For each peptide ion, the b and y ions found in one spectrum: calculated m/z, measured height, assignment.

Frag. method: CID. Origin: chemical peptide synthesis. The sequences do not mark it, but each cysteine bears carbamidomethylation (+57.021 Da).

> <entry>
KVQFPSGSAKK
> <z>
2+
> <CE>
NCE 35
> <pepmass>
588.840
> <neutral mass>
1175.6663
Peak	M/Z	Relative intensity (%)	Ion
1	228.1707	9	b2
2	275.2078	6	y2
3	300.6788	50	b5 2+
4	337.6952	2	y7 2+
5	344.1949	2	b6 2+
6	346.2449	2	y3
7	356.2292	8	b3
8	372.7056	1	b7 2+
9	411.2294	2	y8 2+
10	416.2216	1	b8 2+
11	433.2769	1	y4
12	451.7402	2	b9 2+
13	475.2587	10	y9 2+
14	490.2984	4	y5
15	503.2976	27	b4
16	515.7877	8	b10 2+
17	524.7929	100	y10 2+
18	577.3304	9	y6
19	600.3504	2	b5
20	674.3832	77	y7
21	687.3824	3	b6
22	744.4039	4	b7
23	821.4516	53	y8
24	831.4359	7	b8
25	902.4730	36	b9
26	949.5101	35	y9
27	1030.5680	51	b10
28	1048.5786	37	y10
$$$$

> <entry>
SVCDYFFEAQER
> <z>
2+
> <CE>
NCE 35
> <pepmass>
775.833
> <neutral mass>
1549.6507
Peak	M/Z	Relative intensity (%)	Ion
1	304.1616	6	y2
2	347.1384	3	b3
3	432.2201	15	y3
4	462.1653	5	b4
5	503.2572	33	y4
6	625.2286	10	b5
7	632.2998	33	y5
8	682.7824	100	y10 2+
9	779.3682	11	y6
10	919.3655	9	b7
11	926.4366	52	y7
12	1048.4081	9	b8
13	1089.5000	16	y8
14	1119.4452	7	b9
15	1204.5270	15	y9
16	1247.5038	5	b10
17	1364.5576	9	y10
18	1376.5464	3	b11
$$$$

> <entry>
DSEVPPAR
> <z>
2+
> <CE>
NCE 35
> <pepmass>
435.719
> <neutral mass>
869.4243
Peak	M/Z	Relative intensity (%)	Ion
1	175.1190	29	y1
2	203.0663	23	b2
3	220.6344	7	y4 2+
4	246.1561	5	y2
5	270.1686	2	y5 2+
6	332.1089	100	b3
7	334.6899	19	y6 2+
8	343.2088	95	y3
9	378.2060	5	y7 2+
10	440.2616	69	y4
11	528.2300	5	b5
12	539.3300	56	y5
13	668.3726	15	y6
14	696.3199	3	b7
$$$$

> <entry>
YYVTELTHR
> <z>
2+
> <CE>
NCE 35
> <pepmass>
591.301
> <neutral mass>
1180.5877
Peak	M/Z	Relative intensity (%)	Ion
1	175.1190	3	y1
2	312.1779	10	y2
3	327.1339	61	b2
4	328.1797	7	y5 2+
5	378.7036	5	y6 2+
6	413.2256	26	y3
7	426.2024	9	b3
8	428.2378	42	y7 2+
9	509.7694	20	y8 2+
10	526.3096	39	y4
11	527.2500	18	b4
12	655.3522	30	y5
13	656.2926	11	b5
14	756.3999	100	y6
15	769.3767	3	b6
16	855.4683	81	y7
17	870.4244	2	b7
18	1007.4833	5	b8
19	1018.5316	2	y8
$$$$

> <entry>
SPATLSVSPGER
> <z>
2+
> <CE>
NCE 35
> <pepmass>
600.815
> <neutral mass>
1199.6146
Peak	M/Z	Relative intensity (%)	Ion
1	175.1190	2	y1
2	185.0921	2	b2
3	256.1292	6	b3
4	304.1616	2	y2
5	357.1768	11	b4
6	361.1830	2	y3
7	422.7298	1	y8 2+
8	458.2358	44	y4
9	470.2609	22	b5
10	473.2536	2	y9 2+
11	508.7722	2	y10 2+
12	545.2678	100	y5
13	557.2930	19	b6
14	644.3362	38	y6
15	656.3614	12	b7
16	731.3682	97	y7
17	743.3934	11	b8
18	844.4523	34	y8
19	945.5000	19	y9
20	1016.5371	7	y10
21	1026.5103	5	b11
$$$$

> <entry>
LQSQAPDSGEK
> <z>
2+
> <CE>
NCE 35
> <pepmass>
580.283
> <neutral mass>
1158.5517
Peak	M/Z	Relative intensity (%)	Ion
1	242.1499	28	b2
2	329.1819	6	b3
3	333.1768	3	y3
4	420.2089	10	y4
5	457.2405	6	b4
6	459.7118	3	y9 2+
7	523.7411	6	y10 2+
8	528.2776	16	b5
9	535.2358	4	y5
10	632.2886	31	y6
11	703.3257	21	y7
12	740.3574	4	b7
13	831.3843	12	y8
14	918.4163	100	y9
15	1013.4534	2	b10
$$$$

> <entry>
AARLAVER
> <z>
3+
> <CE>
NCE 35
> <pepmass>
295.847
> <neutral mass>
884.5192
Peak	M/Z	Relative intensity (%)	Ion
1	143.0815	10	b2
2	175.1190	9	y1
3	202.1186	34	y3 2+
4	206.6370	3	b4 2+
5	237.6372	8	y4 2+
6	242.1555	71	b5 2+
7	299.1826	5	b3
8	304.1616	65	y2
9	356.2110	2	b7 2+
10	372.2298	56	y6 2+
11	403.2299	74	y3
12	407.7483	100	y7 2+
13	412.2667	10	b4
14	474.2671	4	y4
15	483.3038	35	b5
$$$$

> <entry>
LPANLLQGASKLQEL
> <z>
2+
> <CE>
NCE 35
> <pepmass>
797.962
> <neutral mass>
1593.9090
Peak	M/Z	Relative intensity (%)	Ion
1	261.1445	2	y2
2	282.1812	2	b3
3	389.2031	8	y3
4	394.7292	1	y7 2+
5	396.2242	19	b4
6	423.2400	2	y8 2+
7	502.2871	7	y4
8	509.3082	32	b5
9	547.3218	5	b11 2+
10	600.3533	1	y11 2+
11	603.8639	9	b12 2+
12	622.3923	23	b6
13	630.3821	22	y5
14	657.3748	6	y12 2+
15	667.8932	75	b13 2+
16	692.8934	2	y13 2+
17	717.4141	38	y6
18	732.4145	100	b14 2+
19	741.4197	37	y14 2+
20	750.4509	44	b7
21	788.4512	19	y7
22	807.4723	5	b8
23	845.4727	69	y8
24	878.5094	43	b9
25	965.5414	16	b10
26	973.5313	24	y9
27	1086.6154	43	y10
28	1093.6365	39	b11
29	1199.6995	9	y11
30	1206.7205	59	b12
31	1313.7423	9	y12
32	1334.7791	33	b13
33	1384.7794	6	y13
$$$$